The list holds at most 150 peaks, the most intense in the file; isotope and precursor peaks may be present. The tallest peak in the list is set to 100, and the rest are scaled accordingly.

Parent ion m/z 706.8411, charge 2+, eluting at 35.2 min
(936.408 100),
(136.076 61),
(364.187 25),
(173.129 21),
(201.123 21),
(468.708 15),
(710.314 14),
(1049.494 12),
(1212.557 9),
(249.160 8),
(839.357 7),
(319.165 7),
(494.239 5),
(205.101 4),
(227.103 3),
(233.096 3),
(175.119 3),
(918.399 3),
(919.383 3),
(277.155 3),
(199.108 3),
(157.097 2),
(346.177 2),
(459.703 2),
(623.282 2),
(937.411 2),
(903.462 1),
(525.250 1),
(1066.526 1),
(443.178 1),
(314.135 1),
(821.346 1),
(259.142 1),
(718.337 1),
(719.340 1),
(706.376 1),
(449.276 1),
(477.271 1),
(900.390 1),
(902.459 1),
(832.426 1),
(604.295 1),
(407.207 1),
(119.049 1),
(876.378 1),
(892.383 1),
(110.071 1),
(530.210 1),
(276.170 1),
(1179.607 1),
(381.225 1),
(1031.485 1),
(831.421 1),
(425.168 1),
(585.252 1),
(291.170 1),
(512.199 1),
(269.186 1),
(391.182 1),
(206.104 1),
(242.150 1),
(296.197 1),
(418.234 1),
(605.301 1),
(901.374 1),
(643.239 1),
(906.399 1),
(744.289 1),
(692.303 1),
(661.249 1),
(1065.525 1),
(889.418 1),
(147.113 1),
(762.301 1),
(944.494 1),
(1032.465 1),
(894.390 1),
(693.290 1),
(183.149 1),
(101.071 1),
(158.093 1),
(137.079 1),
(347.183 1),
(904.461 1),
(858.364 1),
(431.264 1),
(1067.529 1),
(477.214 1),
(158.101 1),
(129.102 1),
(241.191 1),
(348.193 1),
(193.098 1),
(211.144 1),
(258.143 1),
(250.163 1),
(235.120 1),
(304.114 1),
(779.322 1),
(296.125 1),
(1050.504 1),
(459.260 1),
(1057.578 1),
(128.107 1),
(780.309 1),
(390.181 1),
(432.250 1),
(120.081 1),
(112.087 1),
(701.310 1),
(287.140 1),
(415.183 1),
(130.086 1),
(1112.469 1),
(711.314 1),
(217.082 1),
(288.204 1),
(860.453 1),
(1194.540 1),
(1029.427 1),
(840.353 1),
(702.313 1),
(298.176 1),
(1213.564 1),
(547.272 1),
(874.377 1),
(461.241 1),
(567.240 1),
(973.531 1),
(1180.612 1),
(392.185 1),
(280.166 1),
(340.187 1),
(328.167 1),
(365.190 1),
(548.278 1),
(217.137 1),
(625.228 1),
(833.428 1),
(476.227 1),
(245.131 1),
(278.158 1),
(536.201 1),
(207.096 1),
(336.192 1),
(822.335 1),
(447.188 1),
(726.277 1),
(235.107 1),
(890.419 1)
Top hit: SLYLPESESMTR
Confidence: confident
Mods: none | Theoretical neutral mass: 1411.6653 Da | Matched intensity: 89% | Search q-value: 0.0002 | Precursor neutral mass: 1411.668 Da | Termini: one end was not made by the enzyme | Residues the ladder does not order: S1-L2
Ions assigned:
- 175.119: y1+
- 276.170: y2+
- 407.207: y3+
- 494.239: y4+
- 623.282: y5+
- 710.314: y6+
- 839.357: y7+
- 936.408: y8+
- 468.708: y8++
- 1049.494: y9+
- 525.250: y9++
- 1212.557: y10+
- 201.123: b2+
- 364.187: b3+
- 477.271: b4+
- 158.093: y1-NH3+
- 259.142: y2-NH3+
- 390.181: y3-NH3+
- 476.227: y4-H2O+
- 477.214: y4-NH3+
- 692.303: y6-H2O+
- 693.290: y6-NH3+
- 821.346: y7-H2O+
- 822.335: y7-NH3+
- 918.399: y8-H2O+
- 919.383: y8-NH3+
- 459.703: y8-H2O++
- 1031.485: y9-H2O+
- 1032.465: y9-NH3+
- 1194.540: y10-H2O+
- 346.177: b3-H2O+
- 459.260: b4-H2O+
- 173.129: a2+
- 336.192: a3+
- 449.276: a4+
- 183.149: internal LP-CO
- 199.108: internal PE-CO
- 205.101: internal MT-CO
- 211.144: internal LP
- 217.082: internal ES
- 227.103: internal PE
- 233.096: internal MT
- 249.160: internal LY-CO
- 277.155: internal LY
- 296.125: internal PES-H2O
- 304.114: internal SES
- 314.135: internal PES
- 340.187: internal LPE
- 443.178: internal PESE
- 530.210: internal PESES
- 661.249: internal PESESM
- 112.087: imm. R-NH3
- 136.076: imm. Y
- 137.079: imm. Y M+1
- 206.104: internal MT-CO M+1
- 250.163: internal LY-CO M+1
- 278.158: internal LY M+1
- 347.183: b3-H2O+ M+1
- 365.190: b3+ M+1
- 711.314: y6+ M+1
- 840.353: y7+ M+1
- 937.411: y8+ M+1
- 1050.504: y9+ M+1
- 1213.564: y10+ M+1

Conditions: Proteolytic enzyme: trypsin. The technique used to fragment the peptides was HCD.